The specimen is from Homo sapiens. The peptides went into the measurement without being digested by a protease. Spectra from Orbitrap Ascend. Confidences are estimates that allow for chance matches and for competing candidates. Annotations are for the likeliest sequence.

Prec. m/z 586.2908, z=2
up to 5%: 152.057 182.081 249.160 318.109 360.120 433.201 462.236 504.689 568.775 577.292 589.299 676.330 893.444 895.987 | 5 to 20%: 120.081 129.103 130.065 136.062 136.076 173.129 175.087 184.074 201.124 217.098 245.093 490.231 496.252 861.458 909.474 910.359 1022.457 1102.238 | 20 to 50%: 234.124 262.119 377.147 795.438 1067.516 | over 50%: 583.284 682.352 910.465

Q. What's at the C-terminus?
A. The residue is tyrosine (Y).

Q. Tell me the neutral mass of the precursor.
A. In daltons, 1170.567, from (m/z − 1.00728) × 2.

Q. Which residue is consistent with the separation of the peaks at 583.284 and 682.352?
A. The gap is 99.068, which matches valine (V), residue mass 99.068.

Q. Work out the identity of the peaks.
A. y1 = 182.08 | y4 = 496.25 | y5 = 583.28 | y6 = 682.35 | y7 = 795.44 | y8 = 910.47 | b2 = 262.12 | b3 = 377.15 | b4 = 490.23 | b5 = 589.30 | b6 = 676.33 | y8-NH3 = 893.44 | b2-NH3 = 245.09 | b3-NH3 = 360.12 | a2 = 234.12 | a4 = 462.24 | prec-H2O^2 = 577.29 | immonium F = 120.08 | immonium Y = 136.08

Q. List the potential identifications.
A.
1. NFDIVSGTRY	99%

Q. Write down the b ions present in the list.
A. b2, b3, b4, b5 and b6.